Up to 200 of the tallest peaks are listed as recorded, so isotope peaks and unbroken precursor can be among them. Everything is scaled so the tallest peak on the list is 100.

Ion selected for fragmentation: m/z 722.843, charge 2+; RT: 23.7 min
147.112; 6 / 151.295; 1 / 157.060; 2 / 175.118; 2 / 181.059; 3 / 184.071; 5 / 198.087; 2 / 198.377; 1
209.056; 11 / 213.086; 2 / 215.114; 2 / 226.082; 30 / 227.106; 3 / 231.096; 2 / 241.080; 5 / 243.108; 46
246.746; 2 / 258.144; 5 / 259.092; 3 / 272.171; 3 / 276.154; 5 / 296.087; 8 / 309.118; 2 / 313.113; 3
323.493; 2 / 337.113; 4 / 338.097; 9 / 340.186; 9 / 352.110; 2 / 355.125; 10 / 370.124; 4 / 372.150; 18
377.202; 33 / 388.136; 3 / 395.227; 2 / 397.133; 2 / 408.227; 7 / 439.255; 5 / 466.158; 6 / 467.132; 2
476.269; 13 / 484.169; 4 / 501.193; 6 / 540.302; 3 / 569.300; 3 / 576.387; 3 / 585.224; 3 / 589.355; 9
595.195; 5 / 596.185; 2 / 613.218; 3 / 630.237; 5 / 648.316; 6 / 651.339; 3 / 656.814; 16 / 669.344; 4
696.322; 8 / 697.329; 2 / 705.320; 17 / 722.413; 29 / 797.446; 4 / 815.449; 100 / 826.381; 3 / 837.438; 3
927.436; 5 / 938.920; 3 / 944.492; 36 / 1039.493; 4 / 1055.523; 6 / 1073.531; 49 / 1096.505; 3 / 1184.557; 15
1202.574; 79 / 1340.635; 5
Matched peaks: 815.449 -> y7, 1202.574 -> y10, 1073.531 -> y9, 243.108 -> b2, 944.492 -> y8, 377.202 -> y3, 226.082 -> b2-17, 372.150 -> b3, 656.814 -> y11-18^2, 1184.557 -> y10-18, 476.269 -> y4, 355.125 -> b3-17, 589.355 -> y5, 340.186 -> internal PEL, 408.227 -> y7^2, 1055.523 -> y9-18, 147.112 -> y1, 501.193 -> b4, 241.080 -> internal EE-18, 276.154 -> y2, 258.144 -> y2-18, 439.255 -> internal PELV, 630.237 -> b5, 484.169 -> b4-17, 797.446 -> y7-18, 370.124 -> internal EEE-18, 669.344 -> internal PELVTE, 540.302 -> internal PELVT, 259.092 -> internal EE, 388.136 -> internal EEE, 231.096 -> internal TE, 213.086 -> internal TE-18, 215.114 -> a2
Interpretation: NQEEEPELVTEK
Chance of being right: 99%
Modifications: none
Calculated mass: 1443.6729 Da
Matched intensity: 74%
Backbone bonds with an ion: 9 of 11
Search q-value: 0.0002
Observed mass: 1443.671 Da

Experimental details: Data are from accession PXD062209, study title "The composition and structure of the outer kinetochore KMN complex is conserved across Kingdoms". Organism(s): Arabidopsis thaliana. Protease: trypsin. These spectra were measured on Q Exactive.